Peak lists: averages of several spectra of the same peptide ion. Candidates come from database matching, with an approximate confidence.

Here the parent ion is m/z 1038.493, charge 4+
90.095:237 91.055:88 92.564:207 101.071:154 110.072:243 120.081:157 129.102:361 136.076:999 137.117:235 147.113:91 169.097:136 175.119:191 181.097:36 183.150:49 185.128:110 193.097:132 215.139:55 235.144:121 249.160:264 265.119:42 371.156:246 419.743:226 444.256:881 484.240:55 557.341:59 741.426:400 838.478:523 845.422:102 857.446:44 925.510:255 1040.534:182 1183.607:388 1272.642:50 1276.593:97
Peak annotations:
175.12,y1+ +R
444.26,y4+ +PTA
557.34,y5+ +I
741.43,y7+ +PS
838.48,y8+ +P
419.74,y8++
925.51,y9+ +S
1040.53,y10+ +D
249.16,a2+
265.12,int. YT
101.07,immonium Q
120.08,immonium F
136.08,immonium Y
Candidates, best first:
  IYTN[Deamidated]AEELVGKPFRDLGEVSGDSCQASN[Deamidated]QDSPPSIPTAR: tentative, 60%

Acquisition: Biological source: Escherichia coli. MS2 fragmentation method: HCD.